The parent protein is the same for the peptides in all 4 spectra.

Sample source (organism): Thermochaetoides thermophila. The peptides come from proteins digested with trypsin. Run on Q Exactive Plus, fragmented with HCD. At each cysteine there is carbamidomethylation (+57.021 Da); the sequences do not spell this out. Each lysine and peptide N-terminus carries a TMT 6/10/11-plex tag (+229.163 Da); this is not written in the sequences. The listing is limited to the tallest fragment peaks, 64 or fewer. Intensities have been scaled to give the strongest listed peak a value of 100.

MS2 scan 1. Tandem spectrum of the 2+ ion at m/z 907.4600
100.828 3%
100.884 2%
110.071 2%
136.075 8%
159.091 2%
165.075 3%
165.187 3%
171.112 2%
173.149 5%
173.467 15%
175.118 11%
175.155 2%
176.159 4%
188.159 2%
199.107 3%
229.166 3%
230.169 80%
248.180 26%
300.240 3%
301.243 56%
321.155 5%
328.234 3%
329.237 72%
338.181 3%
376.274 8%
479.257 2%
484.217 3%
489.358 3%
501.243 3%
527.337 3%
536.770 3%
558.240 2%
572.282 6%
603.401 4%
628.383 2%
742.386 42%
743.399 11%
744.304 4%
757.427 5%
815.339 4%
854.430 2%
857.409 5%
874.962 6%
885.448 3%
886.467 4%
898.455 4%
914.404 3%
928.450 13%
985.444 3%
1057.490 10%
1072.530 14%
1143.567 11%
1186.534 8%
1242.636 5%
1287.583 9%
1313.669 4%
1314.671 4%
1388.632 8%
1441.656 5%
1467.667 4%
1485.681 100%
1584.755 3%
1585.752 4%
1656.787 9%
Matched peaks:
1485.681: y13
230.169: whole tag
329.237: b1
301.243: a1
742.386: y6
1072.530: b8
928.450: y8
175.118: y1
1143.567: b9
1057.490: y9
1287.583: y11
1186.534: y10
136.075: immonium Y
1388.632: y12
572.282: y4
1242.636: b10
321.155: y2-NH3
757.427: b5
857.409: y7
898.455: precursor-H2O 2+
886.467: b6
1314.671: b11 M+1
1467.667: y13-H2O
1313.669: b11
501.243: y3
527.337: b3
199.107: internal-PT
338.181: y2
484.217: y3-NH3
628.383: b4
171.112: internal-AV
558.240: internal-PTTEE
Top hit: VPTTEEADAVAYYR
Confidence: high, 99%
Other candidates: none close

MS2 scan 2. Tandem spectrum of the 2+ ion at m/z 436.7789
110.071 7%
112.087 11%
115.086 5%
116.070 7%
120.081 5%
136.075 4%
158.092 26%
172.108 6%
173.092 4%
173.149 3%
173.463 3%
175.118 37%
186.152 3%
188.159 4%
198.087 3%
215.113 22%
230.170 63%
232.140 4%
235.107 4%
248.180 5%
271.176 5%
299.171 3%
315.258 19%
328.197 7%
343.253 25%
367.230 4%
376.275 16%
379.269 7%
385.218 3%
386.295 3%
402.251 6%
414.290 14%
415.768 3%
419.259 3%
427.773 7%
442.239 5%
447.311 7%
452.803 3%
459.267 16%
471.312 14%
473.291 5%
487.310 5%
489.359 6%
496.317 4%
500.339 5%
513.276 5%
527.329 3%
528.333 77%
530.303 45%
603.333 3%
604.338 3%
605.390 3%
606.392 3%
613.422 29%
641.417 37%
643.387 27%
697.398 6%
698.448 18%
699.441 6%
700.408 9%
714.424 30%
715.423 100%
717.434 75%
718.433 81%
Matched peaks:
528.333: b4
230.170: whole tag
530.303: y6
641.417: b5
175.118: y1
613.422: a5
158.092: y1-NH3
343.253: b1
215.113: y2-NH3
315.258: a1
459.267: y5
414.290: b2
471.312: b3
112.087: immonium R-NH3
427.773: precursor-H2O 2+
328.197: y3-NH3
513.276: y6-NH3
500.339: a4
442.239: y5-NH3
232.140: y2
385.218: y4-NH3
299.171: internal-AGGL
386.295: a2
Top hit: LAGGLGR
Confidence: high, 99%
Other candidates: none close

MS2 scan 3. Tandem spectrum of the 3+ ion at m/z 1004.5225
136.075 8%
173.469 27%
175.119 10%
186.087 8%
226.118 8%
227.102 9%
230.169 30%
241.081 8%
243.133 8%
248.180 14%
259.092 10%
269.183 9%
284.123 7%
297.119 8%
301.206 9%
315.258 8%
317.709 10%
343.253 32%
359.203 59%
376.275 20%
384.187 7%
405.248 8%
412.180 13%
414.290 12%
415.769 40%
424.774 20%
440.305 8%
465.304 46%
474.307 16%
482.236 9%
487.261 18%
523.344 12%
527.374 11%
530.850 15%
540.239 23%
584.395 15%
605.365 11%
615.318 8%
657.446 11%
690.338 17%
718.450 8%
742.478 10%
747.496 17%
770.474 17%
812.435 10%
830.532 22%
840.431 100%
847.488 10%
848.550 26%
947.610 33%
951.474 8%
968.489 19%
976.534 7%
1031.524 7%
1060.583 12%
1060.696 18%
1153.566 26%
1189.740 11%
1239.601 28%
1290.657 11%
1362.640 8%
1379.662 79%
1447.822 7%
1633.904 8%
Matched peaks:
840.431: y7
1379.662: y12
359.203: y3
947.610: b7
343.253: b1
230.169: whole tag
848.550: b6
1153.566: y10
540.239: internal-PEGQQ
830.532: b6-H2O
968.489: y8
1060.696: b8
487.261: y4
747.496: b5
690.338: y12 2+
412.180: internal-EGQP
605.365: internal-PPPLTV
1189.740: b9
259.092: internal-EE
175.119: y1
227.102: internal-PE
482.236: internal-QQPQ
226.118: internal-QP
186.087: internal-GQ
405.248: internal-PPPL
1362.640: y12-NH3
315.258: a1
243.133: internal-LE
440.305: b2
615.318: y5
241.081: internal-EE-H2O
284.123: internal-PEG
1447.822: b11
Top hit: LPPPLTVLEEEGQPEGQQPQQQPSR
Confidence: high, 99%
Other candidates: none close

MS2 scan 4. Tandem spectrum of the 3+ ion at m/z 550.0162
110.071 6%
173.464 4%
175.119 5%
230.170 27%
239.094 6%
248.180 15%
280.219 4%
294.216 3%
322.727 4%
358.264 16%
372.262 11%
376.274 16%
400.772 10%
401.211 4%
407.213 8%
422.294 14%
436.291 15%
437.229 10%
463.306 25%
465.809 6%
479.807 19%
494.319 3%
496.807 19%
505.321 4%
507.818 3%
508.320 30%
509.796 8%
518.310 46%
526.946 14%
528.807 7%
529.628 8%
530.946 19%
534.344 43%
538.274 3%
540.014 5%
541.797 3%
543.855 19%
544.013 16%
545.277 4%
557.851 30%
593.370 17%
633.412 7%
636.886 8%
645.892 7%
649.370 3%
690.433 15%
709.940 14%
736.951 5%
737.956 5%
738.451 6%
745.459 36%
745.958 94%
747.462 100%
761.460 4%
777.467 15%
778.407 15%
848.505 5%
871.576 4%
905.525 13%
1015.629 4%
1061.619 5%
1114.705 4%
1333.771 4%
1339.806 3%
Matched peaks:
534.344: y3
508.320: b7 2+
557.851: b8 2+
230.170: whole tag
463.306: y2
479.807: b6 2+
593.370: b9 2+
358.264: y1-H2O
544.013: precursor-H2O 3+
376.274: y1
777.467: y6
690.433: y5
436.291: b5 2+
905.525: y8
372.262: b3 2+
400.772: b4 2+
636.886: b10 2+
633.412: y4
848.505: y7
1061.619: y10
1015.629: b7
1114.705: b8
871.576: b5
322.727: b2 2+
294.216: b1 2+
Top hit: KGVGASGVASK
Confidence: high, 99%
Other candidates: none close

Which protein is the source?
Uncharacterized protein (CTHT_0040850, G0SA34, Chaetomium thermophilum).

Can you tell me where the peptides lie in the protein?
LAGGLGR (93-99), VPTTEEADAVAYYR (100-113), LPPPLTVLEEEGQPEGQQPQQQPSR (242-266), KGVGASGVASK (412-422).

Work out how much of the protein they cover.
Together they cover 57 out of 424 residues (13%).